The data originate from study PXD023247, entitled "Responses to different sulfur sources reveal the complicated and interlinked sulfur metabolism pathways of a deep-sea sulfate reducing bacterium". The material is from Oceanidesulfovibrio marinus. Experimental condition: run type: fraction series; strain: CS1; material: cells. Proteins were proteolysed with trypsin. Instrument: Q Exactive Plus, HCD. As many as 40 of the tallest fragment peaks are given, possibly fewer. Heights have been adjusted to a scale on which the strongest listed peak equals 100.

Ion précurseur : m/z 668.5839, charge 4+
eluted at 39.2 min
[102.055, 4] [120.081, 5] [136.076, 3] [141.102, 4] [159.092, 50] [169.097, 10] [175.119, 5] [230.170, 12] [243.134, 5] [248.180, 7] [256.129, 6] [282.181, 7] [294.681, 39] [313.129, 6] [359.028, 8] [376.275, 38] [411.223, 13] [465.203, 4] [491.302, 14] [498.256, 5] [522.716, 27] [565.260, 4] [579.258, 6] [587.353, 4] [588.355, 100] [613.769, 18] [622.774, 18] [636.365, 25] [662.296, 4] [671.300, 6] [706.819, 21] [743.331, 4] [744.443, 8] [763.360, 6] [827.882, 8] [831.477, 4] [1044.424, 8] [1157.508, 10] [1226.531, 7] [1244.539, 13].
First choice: [TMT6plex]-HTC[Carbamidomethyl]DGEDISPALEWSGVPDK[TMT6plex] - 0.99
Modifications: a TMT 6/10/11-plex tag on the N-terminus, carbamidomethylation on C3 and a TMT 6/10/11-plex tag on K20 | Error: +2.4 ppm | Backbone bonds with an ion: 14 of 19 | Order taken from the database: H1-D4, G5-E6, G16-V17
Fragment assignments: immonium E 102.06 | int(PA-CO) 141.10 | immonium W 159.09 | int(PA) 169.10 | whole tag 230.17 | int(LE) 243.13 | int(SPA) 256.13 | int(PAL) 282.18 | y3++ 294.68 | y1+ 376.28 | int(PALE) 411.22 | b6++ 465.20 | y2+ 491.30 | b7++ 522.72 | b8++ 579.26 | y3+ 588.36 | b9-H2O++ 613.77 | b9++ 622.77 | b10-H2O++ 662.30 | b10++ 671.30 | b11++ 706.82 | b4+ 743.33 | y5+ 744.44 | b12++ 763.36 | b13++ 827.88 | y6+ 831.48 | b7+ 1044.42 | b8+ 1157.51 | b9-H2O+ 1226.53 | b9+ 1244.54